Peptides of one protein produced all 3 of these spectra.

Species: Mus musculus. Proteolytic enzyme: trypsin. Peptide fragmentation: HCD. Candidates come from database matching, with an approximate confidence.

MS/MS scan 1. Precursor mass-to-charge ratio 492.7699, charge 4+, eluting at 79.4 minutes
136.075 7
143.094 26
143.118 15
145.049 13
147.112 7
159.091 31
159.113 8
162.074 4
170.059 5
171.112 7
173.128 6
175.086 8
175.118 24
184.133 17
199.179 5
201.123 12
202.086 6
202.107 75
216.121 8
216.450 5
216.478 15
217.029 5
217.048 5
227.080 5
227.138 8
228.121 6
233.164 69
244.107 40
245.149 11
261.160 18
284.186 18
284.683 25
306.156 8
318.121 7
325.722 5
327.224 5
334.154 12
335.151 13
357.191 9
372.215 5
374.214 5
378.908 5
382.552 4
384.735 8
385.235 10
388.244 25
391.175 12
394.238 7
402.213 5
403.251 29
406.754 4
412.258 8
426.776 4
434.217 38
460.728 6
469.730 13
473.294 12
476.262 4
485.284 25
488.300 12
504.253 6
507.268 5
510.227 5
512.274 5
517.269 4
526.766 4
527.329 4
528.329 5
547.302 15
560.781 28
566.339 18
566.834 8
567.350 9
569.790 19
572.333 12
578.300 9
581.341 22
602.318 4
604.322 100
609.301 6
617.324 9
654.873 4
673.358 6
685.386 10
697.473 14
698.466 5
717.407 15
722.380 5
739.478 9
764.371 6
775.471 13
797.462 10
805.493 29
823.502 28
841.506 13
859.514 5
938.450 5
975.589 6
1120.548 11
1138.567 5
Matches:
- KEDHVLESLSLLGLVC[Carbamidomethyl]R	0.99
Peak identities:
- y1, 175.118
- y2, 335.151
- y3, 434.217
- y4, 547.302
- y5, 604.322
- y6, 717.407
- b4, 510.227
- b5, 609.301
- b6, 722.380
- b8, 938.450
- b8++, 469.730
- b10, 1138.567
- b10++, 569.790
- y2-NH3, 318.121
- b8-H2O++, 460.728
- b9-H2O++, 517.269
- b10-H2O, 1120.548
- b10-H2O++, 560.781
- b11-H2O++, 617.324

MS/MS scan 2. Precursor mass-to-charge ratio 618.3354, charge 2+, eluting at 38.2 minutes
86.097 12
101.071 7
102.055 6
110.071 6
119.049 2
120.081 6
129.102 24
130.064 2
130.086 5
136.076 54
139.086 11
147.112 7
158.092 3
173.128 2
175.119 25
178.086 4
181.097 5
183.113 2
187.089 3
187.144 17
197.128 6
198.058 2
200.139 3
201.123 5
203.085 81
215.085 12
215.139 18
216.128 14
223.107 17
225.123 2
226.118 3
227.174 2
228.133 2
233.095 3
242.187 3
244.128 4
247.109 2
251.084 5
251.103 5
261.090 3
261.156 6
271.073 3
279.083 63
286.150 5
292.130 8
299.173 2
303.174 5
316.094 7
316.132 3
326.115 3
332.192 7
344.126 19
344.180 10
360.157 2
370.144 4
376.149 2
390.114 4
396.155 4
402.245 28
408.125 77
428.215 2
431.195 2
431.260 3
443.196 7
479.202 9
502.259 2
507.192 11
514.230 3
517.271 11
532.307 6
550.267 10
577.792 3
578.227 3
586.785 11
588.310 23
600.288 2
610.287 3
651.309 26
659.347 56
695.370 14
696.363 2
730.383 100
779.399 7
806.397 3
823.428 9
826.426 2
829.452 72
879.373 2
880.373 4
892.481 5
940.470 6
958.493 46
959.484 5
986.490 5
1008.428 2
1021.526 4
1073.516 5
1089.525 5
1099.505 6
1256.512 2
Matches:
- TLELKPTYDR	0.99
Peak identities:
- y1, 175.119
- y5, 651.309
- y6, 779.399
- y7, 892.481
- y8, 1021.526
- b2, 215.139
- b3, 344.180
- y1-NH3, 158.092
- y8-H2O++, 502.259
- b2-H2O, 197.128
- a2, 187.144
- L/I immonium, 86.097
- E immonium, 102.055
- Y immonium, 136.076
Another precursor seems to contribute: M[Oxidation]MEVAAADVQR [z=2] - b2 279.083, y2 303.174, y3 402.245, b3 408.125, b4 507.192, y4 517.271, b5 578.227, y5 588.310, y6 659.347, y7 730.383, y8 829.452, y9 958.493, y10 1089.525

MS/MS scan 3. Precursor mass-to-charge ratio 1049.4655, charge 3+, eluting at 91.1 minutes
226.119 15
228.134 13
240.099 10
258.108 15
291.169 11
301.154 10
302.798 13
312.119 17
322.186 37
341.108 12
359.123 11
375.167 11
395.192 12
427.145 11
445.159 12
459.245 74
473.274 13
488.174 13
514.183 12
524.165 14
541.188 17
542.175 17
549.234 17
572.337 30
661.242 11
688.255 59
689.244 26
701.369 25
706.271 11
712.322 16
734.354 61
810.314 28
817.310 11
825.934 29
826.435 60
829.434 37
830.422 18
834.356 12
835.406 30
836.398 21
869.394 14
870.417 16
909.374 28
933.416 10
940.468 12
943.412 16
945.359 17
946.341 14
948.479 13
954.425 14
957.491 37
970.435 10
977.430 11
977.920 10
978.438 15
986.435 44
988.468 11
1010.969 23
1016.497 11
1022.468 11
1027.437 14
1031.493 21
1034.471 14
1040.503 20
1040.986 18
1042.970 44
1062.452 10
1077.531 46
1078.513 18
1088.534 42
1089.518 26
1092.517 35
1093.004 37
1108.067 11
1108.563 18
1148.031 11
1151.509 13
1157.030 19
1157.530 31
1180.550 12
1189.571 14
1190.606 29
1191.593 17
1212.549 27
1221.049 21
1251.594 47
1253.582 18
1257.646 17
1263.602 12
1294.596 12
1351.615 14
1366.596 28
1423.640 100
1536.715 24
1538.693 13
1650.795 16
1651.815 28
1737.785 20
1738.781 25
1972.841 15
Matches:
- EAEDNFQEVLSM[Oxidation]SNLGDYMQQEIHFR	0.99
Peak identities:
- y2, 322.186
- y3, 459.245
- y4, 572.337
- y5, 701.369
- y6, 829.434
- y7, 957.491
- y8, 1088.534
- y9, 1251.594
- y10, 1366.596
- y11, 1423.640
- y11++, 712.322
- y12, 1536.715
- y13, 1650.795
- y14, 1737.785
- y14++, 869.394
- y16++, 986.435
- y17++, 1042.970
- y18++, 1092.517
- y19++, 1157.030
- y20++, 1221.049
- y21++, 1294.596
- y22++, 1351.615
- b4, 445.159
- b6, 706.271
- b9, 1062.452
- y7-NH3, 940.468
- y16-H2O++, 977.430
- y16-NH3++, 977.920
- y17-NH3++, 1034.471
- y19-H2O++, 1148.031
- y20-NH3++, 1212.549
- b3-H2O, 312.119
- b4-H2O, 427.145
- b5-H2O, 541.188
- b5-NH3, 542.175
- b6-H2O, 688.255
- b6-NH3, 689.244
- b7-NH3, 817.310
- b8-H2O, 945.359
- b8-NH3, 946.341
- b10-H2O, 1157.530
- NL internal, 228.134
- QE-H2O internal, 240.099
- QE internal, 258.108
- y14 isotope, 1738.781

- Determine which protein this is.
  Interferon induced protein with tetratricopeptide repeats 1B like 2 (Ifit1bl2, Q3U687).

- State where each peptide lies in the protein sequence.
  TLELKPTYDR (326-335), EAEDNFQEVLSMSNLGDYMQQEIHFR (352-377), KEDHVLESLSLLGLVCR (424-440).

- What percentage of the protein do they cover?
  53 of its 466 residues (11%).